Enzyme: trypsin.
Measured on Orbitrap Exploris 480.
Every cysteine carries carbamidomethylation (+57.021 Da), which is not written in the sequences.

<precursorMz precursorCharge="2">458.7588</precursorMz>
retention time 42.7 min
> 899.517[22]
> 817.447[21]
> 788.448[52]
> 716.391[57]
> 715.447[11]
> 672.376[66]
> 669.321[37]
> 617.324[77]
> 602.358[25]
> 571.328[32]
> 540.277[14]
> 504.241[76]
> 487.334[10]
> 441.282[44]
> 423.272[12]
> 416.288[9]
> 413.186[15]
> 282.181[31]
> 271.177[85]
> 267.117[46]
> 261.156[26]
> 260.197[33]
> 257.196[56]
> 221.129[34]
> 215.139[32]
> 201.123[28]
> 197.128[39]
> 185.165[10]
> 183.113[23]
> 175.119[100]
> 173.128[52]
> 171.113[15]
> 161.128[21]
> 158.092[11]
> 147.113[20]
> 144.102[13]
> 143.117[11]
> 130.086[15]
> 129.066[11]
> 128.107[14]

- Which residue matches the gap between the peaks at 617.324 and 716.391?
  Delta = 99.067; match: valine (V) (residue mass 99.068).

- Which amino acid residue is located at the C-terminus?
  Lysine [K].

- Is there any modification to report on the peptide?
  No, none to report.

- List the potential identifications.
  VTVLGADNK
Assignment confidence: very high, 99%

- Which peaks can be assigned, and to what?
  130.086 -> y1-NH3, 147.113 -> y1, 173.128 -> a2, 183.113 -> b2-H2O, 201.123 -> b2, 261.156 -> y2, 282.181 -> b3-H2O, 504.241 -> y5, 617.324 -> y6, 716.391 -> y7, 817.447 -> y8

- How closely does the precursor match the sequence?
  Calculated m/z: 458.7585; error: +0.5 ppm.

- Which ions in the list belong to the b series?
  b2.